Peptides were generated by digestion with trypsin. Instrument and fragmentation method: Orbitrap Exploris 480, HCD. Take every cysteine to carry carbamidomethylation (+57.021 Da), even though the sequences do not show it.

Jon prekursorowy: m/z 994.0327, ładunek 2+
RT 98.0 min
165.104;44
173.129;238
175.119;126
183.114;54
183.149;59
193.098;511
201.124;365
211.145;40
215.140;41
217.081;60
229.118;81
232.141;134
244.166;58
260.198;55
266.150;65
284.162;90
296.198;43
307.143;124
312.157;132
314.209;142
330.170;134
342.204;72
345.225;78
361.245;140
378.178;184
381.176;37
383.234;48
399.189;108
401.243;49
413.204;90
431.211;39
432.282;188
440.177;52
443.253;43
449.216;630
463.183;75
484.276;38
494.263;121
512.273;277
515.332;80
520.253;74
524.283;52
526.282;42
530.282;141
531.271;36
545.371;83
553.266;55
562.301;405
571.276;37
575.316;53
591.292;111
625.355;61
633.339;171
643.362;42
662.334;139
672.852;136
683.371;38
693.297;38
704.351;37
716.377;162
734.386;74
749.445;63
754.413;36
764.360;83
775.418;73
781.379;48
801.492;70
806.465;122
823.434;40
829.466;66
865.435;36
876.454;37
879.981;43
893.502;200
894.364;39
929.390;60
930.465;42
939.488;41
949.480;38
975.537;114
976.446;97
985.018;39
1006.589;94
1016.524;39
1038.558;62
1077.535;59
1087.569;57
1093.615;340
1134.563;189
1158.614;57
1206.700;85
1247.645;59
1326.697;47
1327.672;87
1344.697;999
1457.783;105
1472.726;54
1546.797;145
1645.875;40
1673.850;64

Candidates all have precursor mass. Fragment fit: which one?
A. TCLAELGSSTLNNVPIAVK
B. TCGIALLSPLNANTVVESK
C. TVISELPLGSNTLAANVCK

C fits best.

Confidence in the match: 99%
Labelled peaks:
- 307.14: y2 +CK
- 520.25: y4 +NV
- 591.29: y5 +A
- 662.33: y6 +A
- 775.42: y7 +L
- 876.45: y8 +T
- 1077.54: y10 +SN
- 1134.56: y11 +G
- 1247.65: y12 +L
- 1344.70: y13 +P
- 672.85: y13(2+)
- 1457.78: y14 +L
- 1673.85: y16 +SE
- 201.12: b2 +TV
- 314.21: b3 +I
- 401.24: b4 +S
- 530.28: b5 +E
- 643.36: b6 +L
- 1326.70: y13-18
- 1327.67: y13-17
- 183.11: b2-18
- 296.20: b3-18
- 383.23: b4-18
- 512.27: b5-18
- 625.36: b6-18
- 173.13: a2
- 985.02: prec-18(2+)
- 443.25: int(ISEL)